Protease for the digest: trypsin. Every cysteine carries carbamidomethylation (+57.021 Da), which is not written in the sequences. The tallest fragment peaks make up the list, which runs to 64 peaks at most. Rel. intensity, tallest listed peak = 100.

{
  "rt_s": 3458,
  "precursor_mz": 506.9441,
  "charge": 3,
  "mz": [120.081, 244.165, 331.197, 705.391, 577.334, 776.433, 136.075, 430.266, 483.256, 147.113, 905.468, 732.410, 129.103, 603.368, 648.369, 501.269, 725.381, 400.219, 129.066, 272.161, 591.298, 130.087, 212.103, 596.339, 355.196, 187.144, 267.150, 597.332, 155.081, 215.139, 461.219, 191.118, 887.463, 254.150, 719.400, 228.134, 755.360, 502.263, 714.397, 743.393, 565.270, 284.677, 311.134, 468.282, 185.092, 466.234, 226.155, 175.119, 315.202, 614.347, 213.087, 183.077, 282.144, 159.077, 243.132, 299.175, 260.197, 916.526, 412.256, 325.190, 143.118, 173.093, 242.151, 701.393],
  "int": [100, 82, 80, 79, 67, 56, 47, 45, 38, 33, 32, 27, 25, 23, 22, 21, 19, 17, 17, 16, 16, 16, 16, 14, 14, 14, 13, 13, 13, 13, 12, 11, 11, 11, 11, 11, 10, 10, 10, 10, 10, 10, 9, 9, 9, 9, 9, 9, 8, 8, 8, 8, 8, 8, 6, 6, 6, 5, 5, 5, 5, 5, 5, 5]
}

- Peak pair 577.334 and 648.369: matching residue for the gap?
  The gap is 71.035, which matches alanine (A), residue mass 71.037.

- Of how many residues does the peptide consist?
  Peptide length = 15 residues.

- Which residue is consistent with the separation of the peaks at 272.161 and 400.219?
  Observed 128.058, residue mass 128.059, matched to glutamine (Q).

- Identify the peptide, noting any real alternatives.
  TGLQTIEAGAFVSPK (99%)

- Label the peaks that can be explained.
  {"y1+": 147.11, "y2+": 244.17, "y3+": 331.20, "y4+": 430.27, "y5+": 577.33, "y6+": 648.37, "y7+": 705.39, "y8+": 776.43, "y9+": 905.47, "b2+": 159.08, "b3+": 272.16, "b4+": 400.22, "b5+": 501.27, "b6+": 614.35, "b7+": 743.39, "y1-H2O+": 129.10, "y1-NH3+": 130.09, "y2-H2O+": 226.16, "y4-H2O+": 412.26, "y9-H2O+": 887.46, "b3-H2O+": 254.15, "b5-H2O+": 483.26, "b6-H2O+": 596.34, "b7-H2O+": 725.38, "AG internal": 129.07, "SP internal": 185.09, "TI-CO internal": 187.14, "TI internal": 215.14, "LQ internal": 242.15, "IE internal": 243.13, "imm F": 120.08}

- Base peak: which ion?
  The ion observed at m/z 120.081 is imm F. It represents the immonium ion of phenylalanine.

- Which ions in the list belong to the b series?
  b2, b3, b4, b5, b6 and b7.

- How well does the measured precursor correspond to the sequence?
  Theoretical m/z 506.9436; mass error +1.0 ppm.